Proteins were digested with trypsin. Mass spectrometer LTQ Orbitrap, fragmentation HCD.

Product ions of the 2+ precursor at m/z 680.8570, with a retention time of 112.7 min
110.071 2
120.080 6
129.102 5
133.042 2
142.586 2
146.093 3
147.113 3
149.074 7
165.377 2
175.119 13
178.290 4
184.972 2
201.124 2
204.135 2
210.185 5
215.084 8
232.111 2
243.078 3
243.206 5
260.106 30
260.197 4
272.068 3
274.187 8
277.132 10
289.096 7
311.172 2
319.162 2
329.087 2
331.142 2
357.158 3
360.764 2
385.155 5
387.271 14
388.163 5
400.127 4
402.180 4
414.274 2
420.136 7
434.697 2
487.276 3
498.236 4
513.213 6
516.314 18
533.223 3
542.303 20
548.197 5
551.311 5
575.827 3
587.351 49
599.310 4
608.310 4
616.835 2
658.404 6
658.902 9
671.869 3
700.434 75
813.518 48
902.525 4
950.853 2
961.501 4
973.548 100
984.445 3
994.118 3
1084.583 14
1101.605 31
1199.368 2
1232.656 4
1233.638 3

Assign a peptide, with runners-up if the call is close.
- GAMQC[+57.0215]ILAELVR (0.99)

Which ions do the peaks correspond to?
175.119 -> y1, 274.187 -> y2, 387.271 -> y3, 516.314 -> y4, 587.351 -> y5, 700.434 -> y6, 813.518 -> y7, 973.548 -> y8, 487.276 -> y8 2+, 1101.605 -> y9, 551.311 -> y9 2+, 1232.656 -> y10, 260.106 -> b3, 388.163 -> b4, 548.197 -> b5, 1084.583 -> y9-NH3, 542.303 -> y9-H2O 2+, 608.310 -> y10-NH3 2+, 232.111 -> a3, 289.096 -> internal-QC[+57.0215], 331.142 -> internal-AMQ, 402.180 -> internal-QC[+57.0215]I, 420.136 -> internal-MQC[+57.0215], 533.223 -> internal-MQC[+57.0215]I, 133.042 -> immonium C(cam)

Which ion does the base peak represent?
m/z: 973.548 | Ion: y8 | Description: the last 8 residues (CILAELVR), charge 1+

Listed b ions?
b3, b4 and b5.

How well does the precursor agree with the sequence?
Theory gives m/z 680.8574; the error is then -0.6 ppm.

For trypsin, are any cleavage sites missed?
No missed sites.